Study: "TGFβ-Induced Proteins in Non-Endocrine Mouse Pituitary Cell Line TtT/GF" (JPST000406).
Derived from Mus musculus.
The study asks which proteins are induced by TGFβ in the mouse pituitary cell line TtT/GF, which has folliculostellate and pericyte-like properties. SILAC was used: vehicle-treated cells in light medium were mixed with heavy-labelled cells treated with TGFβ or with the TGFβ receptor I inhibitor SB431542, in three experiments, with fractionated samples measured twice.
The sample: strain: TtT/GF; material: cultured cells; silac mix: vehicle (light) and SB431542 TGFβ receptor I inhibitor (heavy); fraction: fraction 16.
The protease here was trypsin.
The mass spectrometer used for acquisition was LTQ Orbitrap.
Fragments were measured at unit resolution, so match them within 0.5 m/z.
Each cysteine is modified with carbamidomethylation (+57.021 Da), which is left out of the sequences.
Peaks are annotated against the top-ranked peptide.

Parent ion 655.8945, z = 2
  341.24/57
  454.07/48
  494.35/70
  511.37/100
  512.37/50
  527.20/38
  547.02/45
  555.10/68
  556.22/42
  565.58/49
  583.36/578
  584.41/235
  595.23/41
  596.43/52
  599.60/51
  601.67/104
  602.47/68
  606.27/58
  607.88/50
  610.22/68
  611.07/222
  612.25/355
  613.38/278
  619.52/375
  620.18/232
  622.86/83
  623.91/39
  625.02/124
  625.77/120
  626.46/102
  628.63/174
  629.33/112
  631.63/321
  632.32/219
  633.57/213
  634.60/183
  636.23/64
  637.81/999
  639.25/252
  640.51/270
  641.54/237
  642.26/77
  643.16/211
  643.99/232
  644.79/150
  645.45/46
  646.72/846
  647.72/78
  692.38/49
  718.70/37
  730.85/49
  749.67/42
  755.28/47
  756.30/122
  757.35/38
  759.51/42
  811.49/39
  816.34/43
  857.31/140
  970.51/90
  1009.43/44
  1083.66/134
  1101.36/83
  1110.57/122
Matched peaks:
ion	m/z
b4	454.07
b5	555.10
b6-NH3	595.23
y6-H2O	610.22
b6	612.25
p-H2O++	646.72
y8	756.30
y8 M+1	757.35
y9	857.31
y10	970.51
y11 or b11-H2O	1083.66
b11	1101.36
What it could be:
1. NILLTGATGFLGK[Label:13C(6)] (high)
Modifications: a heavy SILAC label on K13; Molecular formula: C54[13C]6H101N15O17; Explained intensity: 21%; Backbone bonds with an ion: 5 of 12; Organism: Mus musculus; Observed mass: 1309.774 Da; Stretches of unproven order: N1-L3, A7-L11, G12-K13